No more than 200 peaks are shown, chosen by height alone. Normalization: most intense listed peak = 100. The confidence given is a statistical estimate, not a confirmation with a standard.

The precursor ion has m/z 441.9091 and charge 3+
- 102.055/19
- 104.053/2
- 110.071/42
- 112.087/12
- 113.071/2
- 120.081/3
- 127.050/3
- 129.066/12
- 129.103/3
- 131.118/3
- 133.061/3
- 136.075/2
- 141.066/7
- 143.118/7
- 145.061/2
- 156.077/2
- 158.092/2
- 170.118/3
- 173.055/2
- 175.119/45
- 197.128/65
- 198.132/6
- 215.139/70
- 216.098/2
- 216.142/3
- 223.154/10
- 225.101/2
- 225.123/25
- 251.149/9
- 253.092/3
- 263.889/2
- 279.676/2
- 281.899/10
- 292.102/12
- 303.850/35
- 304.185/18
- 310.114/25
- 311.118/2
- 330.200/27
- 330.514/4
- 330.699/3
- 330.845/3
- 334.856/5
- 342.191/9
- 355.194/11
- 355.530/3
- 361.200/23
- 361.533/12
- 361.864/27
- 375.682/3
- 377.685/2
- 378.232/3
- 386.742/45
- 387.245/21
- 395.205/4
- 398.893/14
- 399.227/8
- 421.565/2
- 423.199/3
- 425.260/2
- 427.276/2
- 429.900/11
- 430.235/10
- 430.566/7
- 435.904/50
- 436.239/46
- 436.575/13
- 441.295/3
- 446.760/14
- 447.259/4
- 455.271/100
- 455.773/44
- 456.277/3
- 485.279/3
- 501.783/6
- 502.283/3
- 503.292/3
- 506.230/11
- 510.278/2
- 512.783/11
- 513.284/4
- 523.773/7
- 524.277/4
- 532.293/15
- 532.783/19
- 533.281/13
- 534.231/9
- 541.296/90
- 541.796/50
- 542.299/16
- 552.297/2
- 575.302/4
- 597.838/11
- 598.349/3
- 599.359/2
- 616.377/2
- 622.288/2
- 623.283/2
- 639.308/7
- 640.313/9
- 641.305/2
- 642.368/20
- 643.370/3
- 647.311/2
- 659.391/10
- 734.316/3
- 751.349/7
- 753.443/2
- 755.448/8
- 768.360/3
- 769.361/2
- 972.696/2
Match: ELGDHITNLRR
Assignment confidence: secure, 99%
Competing matches: none close
Modifications: none
Precursor mass error: -0.0 ppm
Cleavages seen: 8 of 10
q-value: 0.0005
Precursor neutral mass: 1322.705 Da
Peak labels:
455.271: y7^2
541.296: y9^2
215.139: a2
435.904: precursor-H2O^3
541.796: y9^2 M+1
436.239: precursor-H2O^3 M+1
386.742: y6^2
175.119: y1
455.773: y7^2 M+1
110.071: imm H
330.200: y5^2
310.114: internal-GDH
225.123: b2-H2O
361.200: y9^3
387.245: y6^2 M+1
642.368: y5-NH3
532.783: y9-NH3^2
102.055: a1
542.299: y9^2 M+2
532.293: y9-H2O^2
446.760: y7-NH3^2
398.893: y10^3
436.575: precursor-H2O^3 M+2
533.281: y9-NH3^2 M+1
112.087: imm R-NH3
361.533: y9^3 M+1
597.838: y10^2
512.783: y8^2
223.154: internal-HI-CO
659.391: y5
342.191: y8^3
251.149: internal-HI
534.231: b5-H2O
755.448: y6-NH3
399.227: y10^3 M+1
513.284: y8^2 M+1
575.302: b10^2
447.259: y7-NH3^2 M+1
456.277: y7^2 M+2
216.142: a2 M+1
253.092: internal-DH
643.370: y5-NH3 M+1
378.232: y6-NH3^2
330.699: y5^2 M+1
423.199: internal-LGDH
485.279: internal-TNLR
173.055: internal-GD
279.676: y4^2
311.118: internal-GDH M+1
647.311: b6-H2O
427.276: y3-NH3
216.098: internal-TN
145.061: internal-GD-CO
158.092: y1-NH3

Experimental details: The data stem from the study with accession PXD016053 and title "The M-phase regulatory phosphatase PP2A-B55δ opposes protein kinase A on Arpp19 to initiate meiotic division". The analysed material came from Xenopus laevis. The peptides come from proteins digested with trypsin. Acquired on Q Exactive Plus.